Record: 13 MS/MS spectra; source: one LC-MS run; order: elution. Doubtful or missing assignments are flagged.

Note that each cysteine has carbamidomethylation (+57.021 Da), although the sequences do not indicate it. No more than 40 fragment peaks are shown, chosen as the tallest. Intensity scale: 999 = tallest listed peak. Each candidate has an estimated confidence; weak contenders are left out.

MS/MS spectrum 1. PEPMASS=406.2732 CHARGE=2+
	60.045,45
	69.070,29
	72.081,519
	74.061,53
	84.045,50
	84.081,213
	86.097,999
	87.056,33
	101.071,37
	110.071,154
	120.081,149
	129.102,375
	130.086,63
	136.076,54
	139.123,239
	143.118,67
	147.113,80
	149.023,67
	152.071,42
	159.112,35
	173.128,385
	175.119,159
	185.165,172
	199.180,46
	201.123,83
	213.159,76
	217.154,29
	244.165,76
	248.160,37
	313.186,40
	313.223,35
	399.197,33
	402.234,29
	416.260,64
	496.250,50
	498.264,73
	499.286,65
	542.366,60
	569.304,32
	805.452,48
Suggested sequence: VGLGIKPK - toss-up, 40%
Peak annotations:
imm(L/I) 86.097
imm(V) 72.081
a2 129.102
imm(K-NH3) 84.081
y1 147.113
y2 244.165
y1-NH3 130.086
y5 542.366

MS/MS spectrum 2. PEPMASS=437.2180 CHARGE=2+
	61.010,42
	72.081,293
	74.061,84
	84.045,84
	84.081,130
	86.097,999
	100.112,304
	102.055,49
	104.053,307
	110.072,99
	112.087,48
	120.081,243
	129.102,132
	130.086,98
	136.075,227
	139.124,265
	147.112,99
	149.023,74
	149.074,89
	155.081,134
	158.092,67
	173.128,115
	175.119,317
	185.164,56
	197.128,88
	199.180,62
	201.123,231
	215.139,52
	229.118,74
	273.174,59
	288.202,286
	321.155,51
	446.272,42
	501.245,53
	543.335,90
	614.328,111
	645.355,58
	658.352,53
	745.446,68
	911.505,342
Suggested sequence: MQPNVER - long shot, 35%
Peak annotations:
y1 175.119
imm(M) 104.053
imm(V) 72.081
y5 614.328
imm(E-H2O) 84.045
y1-NH3 158.092
imm(E) 102.055
imm(R-NH3) 112.087

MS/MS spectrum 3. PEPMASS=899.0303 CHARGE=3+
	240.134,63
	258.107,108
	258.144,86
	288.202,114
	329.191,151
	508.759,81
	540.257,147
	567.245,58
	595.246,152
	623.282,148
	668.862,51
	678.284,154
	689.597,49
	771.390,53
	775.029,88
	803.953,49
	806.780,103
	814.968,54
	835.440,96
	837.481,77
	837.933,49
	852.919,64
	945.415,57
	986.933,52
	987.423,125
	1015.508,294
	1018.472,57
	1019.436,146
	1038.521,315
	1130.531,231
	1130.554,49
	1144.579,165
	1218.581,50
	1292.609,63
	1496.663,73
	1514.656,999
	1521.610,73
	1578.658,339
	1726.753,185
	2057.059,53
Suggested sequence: unknown

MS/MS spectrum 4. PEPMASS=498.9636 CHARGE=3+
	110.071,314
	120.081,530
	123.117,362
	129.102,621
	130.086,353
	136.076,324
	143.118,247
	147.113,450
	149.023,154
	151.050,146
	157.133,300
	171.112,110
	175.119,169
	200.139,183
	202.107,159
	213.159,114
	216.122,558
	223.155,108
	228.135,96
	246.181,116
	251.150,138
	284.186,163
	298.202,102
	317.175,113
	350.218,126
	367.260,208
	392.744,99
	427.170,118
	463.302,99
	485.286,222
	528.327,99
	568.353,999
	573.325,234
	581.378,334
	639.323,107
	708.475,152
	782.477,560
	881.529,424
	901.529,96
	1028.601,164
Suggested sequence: unassigned

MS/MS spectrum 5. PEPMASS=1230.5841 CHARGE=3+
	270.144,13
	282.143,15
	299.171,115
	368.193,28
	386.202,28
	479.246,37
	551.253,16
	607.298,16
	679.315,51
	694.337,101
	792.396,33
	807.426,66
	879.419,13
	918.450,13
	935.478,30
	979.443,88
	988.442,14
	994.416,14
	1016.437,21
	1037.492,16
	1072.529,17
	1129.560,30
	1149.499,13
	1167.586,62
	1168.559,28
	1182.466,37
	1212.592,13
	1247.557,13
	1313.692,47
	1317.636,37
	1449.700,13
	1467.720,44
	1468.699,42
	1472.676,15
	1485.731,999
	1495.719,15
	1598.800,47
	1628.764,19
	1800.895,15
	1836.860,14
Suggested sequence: unknown

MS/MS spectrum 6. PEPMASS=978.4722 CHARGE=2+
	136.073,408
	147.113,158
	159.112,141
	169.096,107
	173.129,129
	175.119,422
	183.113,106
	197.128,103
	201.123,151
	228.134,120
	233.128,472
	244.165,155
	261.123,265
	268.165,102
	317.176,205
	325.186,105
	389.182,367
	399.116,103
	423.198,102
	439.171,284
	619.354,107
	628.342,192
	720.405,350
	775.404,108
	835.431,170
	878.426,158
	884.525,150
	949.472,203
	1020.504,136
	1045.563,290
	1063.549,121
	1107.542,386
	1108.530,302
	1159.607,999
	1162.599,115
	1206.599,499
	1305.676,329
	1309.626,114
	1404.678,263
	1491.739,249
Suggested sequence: not identified

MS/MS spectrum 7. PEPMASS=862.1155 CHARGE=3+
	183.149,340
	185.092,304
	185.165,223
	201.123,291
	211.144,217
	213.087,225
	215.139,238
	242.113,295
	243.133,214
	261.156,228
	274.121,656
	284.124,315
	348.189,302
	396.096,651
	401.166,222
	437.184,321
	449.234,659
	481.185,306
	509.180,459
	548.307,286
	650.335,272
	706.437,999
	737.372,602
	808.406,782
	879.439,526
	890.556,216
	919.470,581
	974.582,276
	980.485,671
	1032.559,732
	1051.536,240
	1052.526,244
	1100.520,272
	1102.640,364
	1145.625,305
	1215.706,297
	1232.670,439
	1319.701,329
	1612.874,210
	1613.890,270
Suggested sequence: unassigned

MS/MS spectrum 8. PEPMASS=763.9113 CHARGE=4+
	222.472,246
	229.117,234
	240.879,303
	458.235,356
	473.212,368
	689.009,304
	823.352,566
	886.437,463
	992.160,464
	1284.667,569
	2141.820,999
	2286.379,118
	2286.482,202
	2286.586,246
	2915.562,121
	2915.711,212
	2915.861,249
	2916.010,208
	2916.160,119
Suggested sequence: no confident match

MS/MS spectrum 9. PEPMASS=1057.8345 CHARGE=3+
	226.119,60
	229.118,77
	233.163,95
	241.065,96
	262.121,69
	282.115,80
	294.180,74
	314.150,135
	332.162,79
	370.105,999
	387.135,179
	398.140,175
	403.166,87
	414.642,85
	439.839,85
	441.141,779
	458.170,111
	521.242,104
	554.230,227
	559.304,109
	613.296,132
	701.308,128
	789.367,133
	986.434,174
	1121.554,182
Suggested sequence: no peptide assigned

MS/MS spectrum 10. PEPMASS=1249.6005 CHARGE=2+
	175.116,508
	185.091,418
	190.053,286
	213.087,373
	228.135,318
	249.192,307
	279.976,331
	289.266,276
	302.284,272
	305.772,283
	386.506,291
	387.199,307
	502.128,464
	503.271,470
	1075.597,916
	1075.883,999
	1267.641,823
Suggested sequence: unassigned

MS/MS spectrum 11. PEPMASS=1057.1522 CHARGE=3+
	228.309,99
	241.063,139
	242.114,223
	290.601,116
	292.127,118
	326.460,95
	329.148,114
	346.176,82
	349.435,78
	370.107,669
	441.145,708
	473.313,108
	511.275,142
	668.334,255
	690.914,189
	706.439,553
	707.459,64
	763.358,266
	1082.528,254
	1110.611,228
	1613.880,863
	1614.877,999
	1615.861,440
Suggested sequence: none found

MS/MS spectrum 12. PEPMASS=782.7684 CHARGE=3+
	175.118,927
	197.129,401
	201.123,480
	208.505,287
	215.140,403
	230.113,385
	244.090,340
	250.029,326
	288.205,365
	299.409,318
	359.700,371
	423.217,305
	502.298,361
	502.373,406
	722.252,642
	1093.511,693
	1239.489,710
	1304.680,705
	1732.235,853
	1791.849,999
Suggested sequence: unassigned

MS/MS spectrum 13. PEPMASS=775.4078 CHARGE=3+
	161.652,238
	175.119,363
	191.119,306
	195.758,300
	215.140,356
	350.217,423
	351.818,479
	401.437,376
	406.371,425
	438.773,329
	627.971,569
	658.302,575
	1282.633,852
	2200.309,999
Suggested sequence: no peptide assigned

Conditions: Sample: Schistosoma mansoni. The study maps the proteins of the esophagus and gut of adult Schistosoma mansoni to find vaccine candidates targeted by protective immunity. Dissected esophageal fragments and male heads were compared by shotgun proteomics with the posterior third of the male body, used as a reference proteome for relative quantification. Recorded for this sample: material: male posterior third (back end); time: adult, 45 days after mouse infection; sex: male. The proteins were cleaved with trypsin.